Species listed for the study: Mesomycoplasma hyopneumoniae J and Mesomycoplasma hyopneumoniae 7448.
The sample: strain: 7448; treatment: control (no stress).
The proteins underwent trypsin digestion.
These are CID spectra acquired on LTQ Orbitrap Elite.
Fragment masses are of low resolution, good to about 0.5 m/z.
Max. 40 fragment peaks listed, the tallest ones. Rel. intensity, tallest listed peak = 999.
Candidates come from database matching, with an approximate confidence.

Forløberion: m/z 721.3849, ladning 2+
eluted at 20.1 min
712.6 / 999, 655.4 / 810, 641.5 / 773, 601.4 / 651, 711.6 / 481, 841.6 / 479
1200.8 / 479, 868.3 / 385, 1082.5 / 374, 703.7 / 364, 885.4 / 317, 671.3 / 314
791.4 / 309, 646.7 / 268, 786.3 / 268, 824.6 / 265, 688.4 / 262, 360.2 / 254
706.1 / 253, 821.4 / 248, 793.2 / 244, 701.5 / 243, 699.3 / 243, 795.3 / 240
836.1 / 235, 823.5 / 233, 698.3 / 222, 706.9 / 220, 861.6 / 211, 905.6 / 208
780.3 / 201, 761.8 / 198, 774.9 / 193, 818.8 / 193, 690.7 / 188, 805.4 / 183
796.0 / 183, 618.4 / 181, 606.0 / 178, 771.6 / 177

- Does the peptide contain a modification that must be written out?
  No, there is none to report.

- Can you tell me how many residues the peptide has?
  Peptide length = 13 residues.

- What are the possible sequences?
  LQADENGILQKVN
ID confidence: firm
Close rivals: none

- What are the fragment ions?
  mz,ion
360.2,y(3)
601.4,y(5)
606.0,b(11)++
655.4,b(12)++
671.3,b(6)
712.6,precursor-H2O++
771.6,y(7)
885.4,y(8)
1082.5,b(10)
1200.8,y(11)